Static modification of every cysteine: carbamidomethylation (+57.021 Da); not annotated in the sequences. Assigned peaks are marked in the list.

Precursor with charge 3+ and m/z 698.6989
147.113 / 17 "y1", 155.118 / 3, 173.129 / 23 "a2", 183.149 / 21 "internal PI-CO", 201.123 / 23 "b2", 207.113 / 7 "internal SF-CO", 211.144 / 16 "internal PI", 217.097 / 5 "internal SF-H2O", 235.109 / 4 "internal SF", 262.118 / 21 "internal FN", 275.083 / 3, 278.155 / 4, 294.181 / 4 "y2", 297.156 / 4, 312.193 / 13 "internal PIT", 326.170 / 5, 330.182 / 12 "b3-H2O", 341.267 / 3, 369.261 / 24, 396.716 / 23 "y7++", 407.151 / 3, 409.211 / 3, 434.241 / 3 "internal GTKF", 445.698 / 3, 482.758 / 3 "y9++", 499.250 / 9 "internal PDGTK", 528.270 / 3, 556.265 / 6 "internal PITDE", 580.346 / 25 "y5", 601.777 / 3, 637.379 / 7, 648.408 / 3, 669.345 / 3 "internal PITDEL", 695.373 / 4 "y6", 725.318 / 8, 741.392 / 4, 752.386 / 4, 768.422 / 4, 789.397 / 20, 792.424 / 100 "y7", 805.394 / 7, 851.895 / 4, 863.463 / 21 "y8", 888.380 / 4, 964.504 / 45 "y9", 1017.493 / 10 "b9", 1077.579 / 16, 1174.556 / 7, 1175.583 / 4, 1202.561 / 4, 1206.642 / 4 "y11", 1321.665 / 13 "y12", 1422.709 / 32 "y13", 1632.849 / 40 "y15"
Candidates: {"LSFNPITDELTAPDGTKFK": "99%"}
Modifications: none | Calculated monoisotopic mass: 2093.0681 Da | Bonds covered: 13 of 18 | Source protein: Aconitate hydratase (aco, A0A060HP07) | Position in protein: 487-505 | Organism: Nitrososphaera viennensis | Measured neutral mass: 2093.075 Da | Order not shown by the fragments: L1-S2, F3-N4, P5-I6, G15-K17

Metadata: The sample derives from Nitrososphaera viennensis EN76. Recorded for this sample: strain: EN76; material: cells; treatment: copper limitation (TETA chelator); time: 13 days; extract: TRIzol protein extract. Proteins were subjected to digestion with trypsin. The instrument used was Q Exactive Plus. Multiply charged fragments may be listed at their singly charged m/z, since the data were charge-deconvoluted.